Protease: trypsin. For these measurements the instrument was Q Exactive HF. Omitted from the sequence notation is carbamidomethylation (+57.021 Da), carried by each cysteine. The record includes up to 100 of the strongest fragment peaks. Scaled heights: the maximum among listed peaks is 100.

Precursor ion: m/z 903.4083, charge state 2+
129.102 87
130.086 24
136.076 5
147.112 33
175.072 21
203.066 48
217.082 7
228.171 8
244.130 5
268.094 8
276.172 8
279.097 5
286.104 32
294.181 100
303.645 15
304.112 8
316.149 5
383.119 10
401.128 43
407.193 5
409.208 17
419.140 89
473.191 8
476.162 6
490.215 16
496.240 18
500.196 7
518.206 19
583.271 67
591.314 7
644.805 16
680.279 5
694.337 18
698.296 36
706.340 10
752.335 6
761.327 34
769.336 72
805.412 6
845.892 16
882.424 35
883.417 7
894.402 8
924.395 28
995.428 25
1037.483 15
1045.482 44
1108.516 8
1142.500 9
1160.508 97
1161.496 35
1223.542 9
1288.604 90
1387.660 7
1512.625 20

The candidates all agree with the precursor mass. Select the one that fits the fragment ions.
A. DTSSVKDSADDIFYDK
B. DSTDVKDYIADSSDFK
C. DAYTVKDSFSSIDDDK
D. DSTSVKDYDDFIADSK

DSTDVKDYIADSSDFK, labeled B. How many b and y ions match? 5 for A, 25 for B, 2 for C and 5 for D.

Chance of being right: 99%
Annotated peaks:
- 129.102: y1-H2O
- 130.086: y1-NH3
- 136.076: immonium Y
- 147.112: y1
- 175.072: a2
- 203.066: b2
- 217.082: int(TD)
- 228.171: int(VK)
- 244.130: int(KD)
- 276.172: y2-H2O
- 279.097: int(DY)
- 286.104: b3-H2O
- 294.181: y2
- 304.112: b3
- 316.149: int(TDV)
- 401.128: b4-H2O
- 407.193: int(KDY)
- 409.208: y3
- 419.140: b4
- 490.215: a5
- 496.240: y4
- 500.196: b5-H2O
- 518.206: b5
- 583.271: y5
- 644.805: y11++
- 680.279: y6-H2O
- 694.337: y12++
- 698.296: y6
- 761.327: b7
- 769.336: y7
- 845.892: y15++
- 882.424: y8
- 894.402: p-H2O++
- 924.395: b8
- 1037.483: b9
- 1045.482: y9
- 1108.516: b10
- 1142.500: y10-H2O
- 1160.508: y10
- 1223.542: b11
- 1288.604: y11
- 1387.660: y12
- 1512.625: b14